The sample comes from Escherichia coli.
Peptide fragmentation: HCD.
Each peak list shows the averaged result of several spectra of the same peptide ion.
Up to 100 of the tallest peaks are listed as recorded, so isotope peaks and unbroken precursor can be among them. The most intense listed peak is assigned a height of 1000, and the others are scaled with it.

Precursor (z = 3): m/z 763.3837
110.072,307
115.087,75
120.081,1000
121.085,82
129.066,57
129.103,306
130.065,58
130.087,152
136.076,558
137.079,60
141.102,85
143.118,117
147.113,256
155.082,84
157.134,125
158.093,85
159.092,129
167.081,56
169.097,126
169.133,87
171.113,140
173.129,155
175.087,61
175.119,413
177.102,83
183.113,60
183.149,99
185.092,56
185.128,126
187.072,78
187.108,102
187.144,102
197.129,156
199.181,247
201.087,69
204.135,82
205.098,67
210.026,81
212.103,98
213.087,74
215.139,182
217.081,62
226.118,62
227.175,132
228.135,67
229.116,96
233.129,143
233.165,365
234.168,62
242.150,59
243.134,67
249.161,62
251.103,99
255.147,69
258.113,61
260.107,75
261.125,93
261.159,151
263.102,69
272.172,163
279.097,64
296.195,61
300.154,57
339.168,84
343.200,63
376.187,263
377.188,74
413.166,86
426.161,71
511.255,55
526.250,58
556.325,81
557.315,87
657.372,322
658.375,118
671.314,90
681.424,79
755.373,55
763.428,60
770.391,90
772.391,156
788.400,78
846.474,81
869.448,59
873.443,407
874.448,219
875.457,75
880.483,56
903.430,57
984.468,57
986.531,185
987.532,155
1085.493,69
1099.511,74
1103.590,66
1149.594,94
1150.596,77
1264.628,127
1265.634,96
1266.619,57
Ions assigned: 147.113 (y1 +K), 204.135 (y2 +G), 1085.493 (y9), 215.139 (b2 +TL), 343.200 (b3 +Q), 129.103 (y1-H2O), 130.087 (y1-NH3), 187.108 (y2-NH3), 197.129 (b2-H2O), 187.144 (a2), 136.076 (immonium Y), 137.079 (immonium Y+i)
Rank 1: TLQTVTSLVPYYSEEELMGK
Estimated confidence: 90%
Other contenders: none
Modified residues: none
Chemical formula: C102H162N22O35S
Matched intensity: 17%
From protein: tRNA-binding protein YgjH (ygjH, P42589)
Residues whose order the peaks leave open: T1-L2, T4-Y11, Y12-M18